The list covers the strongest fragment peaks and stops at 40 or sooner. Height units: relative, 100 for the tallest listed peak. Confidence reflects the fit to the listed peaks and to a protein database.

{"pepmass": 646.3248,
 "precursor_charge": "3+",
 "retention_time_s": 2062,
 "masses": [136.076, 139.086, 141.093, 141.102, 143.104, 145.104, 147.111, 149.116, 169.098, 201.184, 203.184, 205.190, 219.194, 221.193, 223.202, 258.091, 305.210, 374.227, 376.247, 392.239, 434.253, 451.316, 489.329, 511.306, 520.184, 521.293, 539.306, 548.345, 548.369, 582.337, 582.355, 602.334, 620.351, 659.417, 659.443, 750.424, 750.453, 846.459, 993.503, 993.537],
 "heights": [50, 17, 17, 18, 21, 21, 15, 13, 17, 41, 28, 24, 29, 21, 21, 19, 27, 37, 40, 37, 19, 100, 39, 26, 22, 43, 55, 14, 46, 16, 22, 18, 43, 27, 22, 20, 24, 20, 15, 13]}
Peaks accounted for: whole tag = 305.21; b1+ = 392.24; y1+ = 451.32; a2+ = 511.31; internal PC[Carbamidomethyl]FD = 520.18; b2-H2O+ = 521.29; b2+ = 539.31; y2+ = 582.36; y4+ = 750.45
Best candidate: [iTRAQ8plex]-SFPC[Carbamidomethyl]FDEPAMK[iTRAQ8plex] (99%)
PTMs: an iTRAQ 8-plex tag on the N-terminus, carbamidomethylation on C4 and an iTRAQ 8-plex tag on K11; Formula: C73[13C]14H133N19[15N]2O24S2; Error: -8.2 ppm; Bonds covered: 5 of 10; Taxon: Felis catus; Precursor neutral mass: 1935.953 Da

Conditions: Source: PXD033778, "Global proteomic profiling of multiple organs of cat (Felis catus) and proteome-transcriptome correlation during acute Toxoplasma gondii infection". The sample material stems from Felis catus. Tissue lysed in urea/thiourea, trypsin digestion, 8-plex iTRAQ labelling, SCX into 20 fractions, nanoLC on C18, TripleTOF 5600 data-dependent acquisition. Conditions of this sample: time: 7 days post-infection. For digestion, trypsin was used. Run on TripleTOF 5600.